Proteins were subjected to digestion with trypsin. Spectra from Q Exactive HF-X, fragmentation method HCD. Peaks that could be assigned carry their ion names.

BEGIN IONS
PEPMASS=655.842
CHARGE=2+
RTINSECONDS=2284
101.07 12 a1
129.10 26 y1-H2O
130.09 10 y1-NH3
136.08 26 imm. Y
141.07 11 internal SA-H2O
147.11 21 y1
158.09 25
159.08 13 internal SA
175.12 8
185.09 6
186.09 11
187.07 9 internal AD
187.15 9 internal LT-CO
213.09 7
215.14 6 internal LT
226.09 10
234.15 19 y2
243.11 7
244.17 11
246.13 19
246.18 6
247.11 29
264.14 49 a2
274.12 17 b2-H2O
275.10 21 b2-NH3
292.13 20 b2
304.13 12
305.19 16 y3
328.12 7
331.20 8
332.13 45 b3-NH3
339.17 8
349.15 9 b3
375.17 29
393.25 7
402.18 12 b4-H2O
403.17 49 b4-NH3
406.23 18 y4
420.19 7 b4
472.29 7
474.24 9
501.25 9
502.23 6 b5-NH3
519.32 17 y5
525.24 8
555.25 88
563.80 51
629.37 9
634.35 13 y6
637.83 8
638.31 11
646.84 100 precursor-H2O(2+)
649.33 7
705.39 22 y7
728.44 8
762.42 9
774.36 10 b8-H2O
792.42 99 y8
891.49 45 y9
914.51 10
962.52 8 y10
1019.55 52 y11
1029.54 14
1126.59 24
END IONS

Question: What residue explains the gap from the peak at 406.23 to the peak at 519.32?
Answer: The separation is 113.09, consistent with leucine or isoleucine (L/I) at residue mass 113.08.

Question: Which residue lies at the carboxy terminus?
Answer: Lysine, i.e. K.

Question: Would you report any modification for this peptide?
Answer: Modifications to report: none.

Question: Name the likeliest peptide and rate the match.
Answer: QYGAVSADLTASK
Estimated confidence: very high
Further peaks fit a co-eluting peptide: NAPDDAVNLASPK/2 at m/z 656.34, with b2 186.09, y2 244.17, y3 331.20, y7 728.44, y9 914.51, y10 1029.54, y11 1126.59